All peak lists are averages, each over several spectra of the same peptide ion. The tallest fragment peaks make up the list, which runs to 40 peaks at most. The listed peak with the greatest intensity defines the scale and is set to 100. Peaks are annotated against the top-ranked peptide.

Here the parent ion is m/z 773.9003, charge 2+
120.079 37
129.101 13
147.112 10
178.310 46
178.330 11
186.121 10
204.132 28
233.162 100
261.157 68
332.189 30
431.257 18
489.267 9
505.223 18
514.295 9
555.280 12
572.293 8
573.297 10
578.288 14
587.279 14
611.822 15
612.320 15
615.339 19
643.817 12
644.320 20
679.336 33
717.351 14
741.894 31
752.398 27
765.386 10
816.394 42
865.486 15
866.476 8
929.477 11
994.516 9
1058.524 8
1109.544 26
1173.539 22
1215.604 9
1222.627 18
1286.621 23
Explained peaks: {"233.162": "a(2)", "261.157": "b(2)", "816.394": "y(8)", "120.079": "imm F", "679.336": "y(7)", "741.894": "p-CH4SO²⁺", "332.189": "y(4)", "204.132": "y(2)", "752.398": "y(8)-CH4SO", "1109.544": "y(11)-CH4SO", "1286.621": "y(12)", "1173.539": "y(11)", "615.339": "y(7)-CH4SO", "505.223": "int. FIDE", "1222.627": "y(12)-CH4SO", "431.257": "y(5)", "612.320": "y(12)-CH4SO²⁺ M+1", "611.822": "y(12)-CH4SO²⁺", "865.486": "y(9)-CH4SO", "587.279": "y(11)²⁺", "578.288": "y(6)", "717.351": "y(13)²⁺", "129.101": "y(1)-H2O", "643.817": "y(12)²⁺", "555.280": "y(11)-CH4SO²⁺", "929.477": "y(9)", "765.386": "p-NH3²⁺", "186.121": "y(2)-H2O", "147.112": "y(1)", "994.516": "y(10)-CH4SO", "489.267": "b(4)", "514.295": "y(6)-CH4SO", "1215.604": "b(10)", "1058.524": "y(10)", "866.476": "y(9)-CH4SO M+1"}
Best match: LFIDELHTM[+15.9949]VGAGK, probability 0.99
Calculated monoisotopic mass: 1545.7861 Da
Share of listed intensity explained: 89%
Bond coverage: 12 of 13
Order taken from the database: G11-A12

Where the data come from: The analysed material came from Escherichia coli. Method used for fragmentation: HCD.